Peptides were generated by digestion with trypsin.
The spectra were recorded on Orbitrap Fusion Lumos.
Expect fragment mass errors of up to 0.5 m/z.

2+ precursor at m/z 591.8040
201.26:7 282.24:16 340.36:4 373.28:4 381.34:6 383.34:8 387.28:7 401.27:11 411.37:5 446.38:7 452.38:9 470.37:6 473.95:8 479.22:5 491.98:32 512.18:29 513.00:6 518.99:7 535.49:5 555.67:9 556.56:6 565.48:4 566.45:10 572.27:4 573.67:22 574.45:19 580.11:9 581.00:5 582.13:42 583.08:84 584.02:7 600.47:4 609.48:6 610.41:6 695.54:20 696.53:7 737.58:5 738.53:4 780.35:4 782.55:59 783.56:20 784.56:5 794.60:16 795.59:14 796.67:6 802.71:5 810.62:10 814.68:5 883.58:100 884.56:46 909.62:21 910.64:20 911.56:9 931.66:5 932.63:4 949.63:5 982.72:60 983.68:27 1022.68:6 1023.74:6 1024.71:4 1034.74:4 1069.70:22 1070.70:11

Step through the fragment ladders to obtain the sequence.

The neutral mass calculated from the precursor m/z 591.8040 and charge 2+ is 1181.593 Da.

y series read C-terminus first; origin at water plus a proton (19.018):
y? 381.34: +362.32 = a gap, not read here
y? 452.38: +71.04 = A
y? 566.45: +114.07 = N
y? 695.54: +129.09 = E
y? 782.55: +87.01 = S
y? 883.58: +101.03 = T
y? 982.72: +99.14 = V
y? 1069.70: +86.98 = S
From the final y ion to the whole peptide (MH+): 112.90 = L/I

The b ladder begins at 1.007 (a proton) and is read from the N-terminus:
b2 201.26: +200.25 = a mass that would fit A + E, or C + P, or L/I + S, or T + V
b4 401.27: +200.01 = a mass that would fit A + E, or C + P, or L/I + S, or T + V
b? 949.63: +548.36 = a gap, not read here
Taking water and the last b ion from MH+ leaves 214.96 = a mass that would fit K/Q + S, or N + T

Between the cleavages of b 949.63 and y 381.34, by the precursor mass: 147.36 = F

These steps get as far as LSVTSENAF[gap 214.96], leaving the gaps open. L is written for L/I.

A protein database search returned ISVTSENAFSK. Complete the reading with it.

214.96 Da is SK, whose residues add up to 215.127.
Its calculated mass is 1181.593 Da, and the precursor gives 1181.593.

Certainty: 0.99
Annotation:
  201.26 b2
  282.24 b3-H2O
  381.34 y3
  383.34 b4-H2O
  401.27 b4
  452.38 y4
  470.37 b5-H2O
  491.98 y9^2
  535.49 y10^2
  566.45 y5
  583.08 prec-H2O^2
  695.54 y6
  696.53 y6 13C
  782.55 y7
  783.56 y7 13C
  883.58 y8
  884.56 y8 13C
  931.66 b9-H2O
  949.63 b9
  982.72 y9
  983.68 y9 13C
  1069.70 y10
  1070.70 y10 13C